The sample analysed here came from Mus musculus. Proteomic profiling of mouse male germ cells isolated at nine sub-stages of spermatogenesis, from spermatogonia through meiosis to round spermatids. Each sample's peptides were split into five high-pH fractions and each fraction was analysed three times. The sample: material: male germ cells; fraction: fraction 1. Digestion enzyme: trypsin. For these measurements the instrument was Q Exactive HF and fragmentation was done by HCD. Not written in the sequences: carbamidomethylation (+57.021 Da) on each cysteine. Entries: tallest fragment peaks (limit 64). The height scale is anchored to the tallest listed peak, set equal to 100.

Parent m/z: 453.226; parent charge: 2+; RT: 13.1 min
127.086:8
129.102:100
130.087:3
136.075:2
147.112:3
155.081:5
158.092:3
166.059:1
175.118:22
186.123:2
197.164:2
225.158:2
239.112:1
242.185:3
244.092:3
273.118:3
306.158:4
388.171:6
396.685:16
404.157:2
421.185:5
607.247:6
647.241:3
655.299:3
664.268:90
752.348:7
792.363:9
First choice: IKGGEMDR (prob. 99%)
Modified residues: none | Calculated monoisotopic mass: 904.4437 Da | Protein: Methionine--tRNA ligase, cytoplasmic (Mars1, Q68FL6) | Location: 730-737 | Protein's organism: Mus musculus | Observed mass: 904.437 Da
Assigned peaks:
127.086:8 <?>
129.102:100 <?>
130.087:3 <?>
136.075:2 <?>
147.112:3 <?>
155.081:5 <?>
158.092:3 <y1-NH3+>
166.059:1 <?>
175.118:22 <y1+>
186.123:2 <int(KG)>
197.164:2 <?>
225.158:2 <b2-NH3+>
239.112:1 <?>
242.185:3 <b2+>
244.092:3 <int(GGE)>
273.118:3 <y2-NH3+>
306.158:4 <?>
388.171:6 <y7-NH3++>
396.685:16 <y7++>
404.157:2 <y3-NH3+>
421.185:5 <y3+>
607.247:6 <y5+>
647.241:3 <y6-NH3+>
655.299:3 <?>
664.268:90 <y6+>
752.348:7 <?>
792.363:9 <y7+>